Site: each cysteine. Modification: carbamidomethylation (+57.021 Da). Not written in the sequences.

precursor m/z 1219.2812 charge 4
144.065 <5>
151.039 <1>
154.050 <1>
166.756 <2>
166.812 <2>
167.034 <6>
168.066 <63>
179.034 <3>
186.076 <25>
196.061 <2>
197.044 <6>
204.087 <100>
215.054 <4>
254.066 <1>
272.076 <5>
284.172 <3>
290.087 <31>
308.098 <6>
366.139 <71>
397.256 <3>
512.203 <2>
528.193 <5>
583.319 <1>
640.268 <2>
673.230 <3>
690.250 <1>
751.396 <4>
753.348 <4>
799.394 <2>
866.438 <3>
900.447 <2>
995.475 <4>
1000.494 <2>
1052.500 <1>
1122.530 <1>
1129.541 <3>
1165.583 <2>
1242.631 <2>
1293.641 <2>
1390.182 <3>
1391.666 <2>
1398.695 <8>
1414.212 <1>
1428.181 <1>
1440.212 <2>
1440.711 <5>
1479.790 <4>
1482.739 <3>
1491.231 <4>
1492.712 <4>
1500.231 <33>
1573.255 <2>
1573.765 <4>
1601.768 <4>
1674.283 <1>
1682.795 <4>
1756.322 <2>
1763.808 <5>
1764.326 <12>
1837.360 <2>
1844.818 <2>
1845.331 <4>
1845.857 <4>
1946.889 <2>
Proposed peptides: {"GDTHTQILEGLQFN[+2075.7299]LTQTSEADIHK isolated at M+2": "90%"}
PTMs: an N-glycan of composition HexNAc4Hex5Fuc1NeuGc1 on N14 | Formula: C199H319N39O101
Fragment annotation: 144.065 (oxonium HexNAc fragment) | 168.066 (oxonium HexNAc-2H2O) | 186.076 (oxonium HexNAc-H2O) | 204.087 (oxonium HexNAc) | 284.172 (y2+) | 290.087 (oxonium NeuGc-H2O) | 308.098 (oxonium NeuGc) | 366.139 (oxonium HexHexNAc) | 397.256 (y3+) | 528.193 (oxonium Hex2HexNAc) | 583.319 (y5+) | 640.268 (b6+) | 753.348 (b7+) | 799.394 (y7+) | 866.438 (b8+) | 900.447 (y8+) | 995.475 (b9+) | 1000.494 (Y1+++) | 1052.500 (b10+) | 1129.541 (y10+) | 1165.583 (b11+) | 1242.631 (y11+) | 1293.641 (b12+) | 1398.695 (Y0++) | 1440.711 (b13+) | 1500.231 (Y1++) | 1573.255 (Y1+Fuc++) | 1573.765 (Y1+Fuc++ isotope) | 1601.768 (Y2++) | 1682.795 (Y3++)

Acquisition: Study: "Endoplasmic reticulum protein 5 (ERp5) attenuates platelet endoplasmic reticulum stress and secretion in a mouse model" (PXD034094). The biological source of the sample is Mus musculus. Sample details: genotype: wild type; material: platelet releasate; treatment: thrombin 0.5 U/ml; time: 5 min; sex: male. Proteins were cut into peptides with trypsin. These are HCD spectra acquired on Q Exactive HF.